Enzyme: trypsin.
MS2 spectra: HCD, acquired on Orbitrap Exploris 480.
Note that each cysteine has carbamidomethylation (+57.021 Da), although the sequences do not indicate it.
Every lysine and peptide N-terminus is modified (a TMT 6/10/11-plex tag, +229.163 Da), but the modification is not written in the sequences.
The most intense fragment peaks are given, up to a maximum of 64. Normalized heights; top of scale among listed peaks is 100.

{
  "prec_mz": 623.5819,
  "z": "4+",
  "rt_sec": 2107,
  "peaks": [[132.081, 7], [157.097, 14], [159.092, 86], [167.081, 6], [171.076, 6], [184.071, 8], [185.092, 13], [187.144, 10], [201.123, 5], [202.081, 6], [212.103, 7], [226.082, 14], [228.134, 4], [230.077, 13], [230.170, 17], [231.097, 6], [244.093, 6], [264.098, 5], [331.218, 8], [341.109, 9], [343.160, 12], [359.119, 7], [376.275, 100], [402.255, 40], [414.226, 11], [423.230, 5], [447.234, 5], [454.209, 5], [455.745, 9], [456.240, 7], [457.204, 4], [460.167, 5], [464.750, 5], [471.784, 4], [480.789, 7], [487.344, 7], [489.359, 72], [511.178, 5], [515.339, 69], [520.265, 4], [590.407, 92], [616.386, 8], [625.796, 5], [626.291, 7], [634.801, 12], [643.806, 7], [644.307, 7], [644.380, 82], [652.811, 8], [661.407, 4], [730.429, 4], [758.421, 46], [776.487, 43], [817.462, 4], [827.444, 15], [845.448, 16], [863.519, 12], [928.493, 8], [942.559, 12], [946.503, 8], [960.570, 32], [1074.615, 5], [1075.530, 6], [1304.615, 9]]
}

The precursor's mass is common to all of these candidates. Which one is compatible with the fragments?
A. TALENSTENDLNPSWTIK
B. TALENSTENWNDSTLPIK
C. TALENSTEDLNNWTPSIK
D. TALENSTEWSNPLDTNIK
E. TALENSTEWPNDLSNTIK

A, i.e. TALENSTENDLNPSWTIK. Ion types: b and y; matched: 16 for A, 10 for B, 13 for C, 10 for D and 11 for E.

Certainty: 0.99
Fragment assignments:
157.097	int(PS-CO)
159.092	Imm-W
167.081	int(PS-H2O)
184.071	int(NS-H2O)
185.092	int(PS)
202.081	int(NS)
212.103	int(NP)
226.082	int(EN-H2O)
228.134	int(LN)
230.077	int(ND)
230.170	tag ion
231.097	int(TE)
244.093	int(EN)
331.218	b1
341.109	int(END-H2O)
343.160	int(NDL)
359.119	int(END)
376.275	y1
402.255	b2
457.204	int(NDLN)
460.167	int(TEND)
471.784	y6-H2O 2+
480.789	y6 2+
487.344	a3
489.359	y2
515.339	b3
590.407	y3
616.386	a4
644.380	b4
730.429	a5
758.421	b5
776.487	y4
817.462	a6
827.444	b6-H2O
845.448	b6
863.519	y5
928.493	b7-H2O
942.559	y6-H2O
946.503	b7
960.570	y6
1074.615	y7
1304.615	b10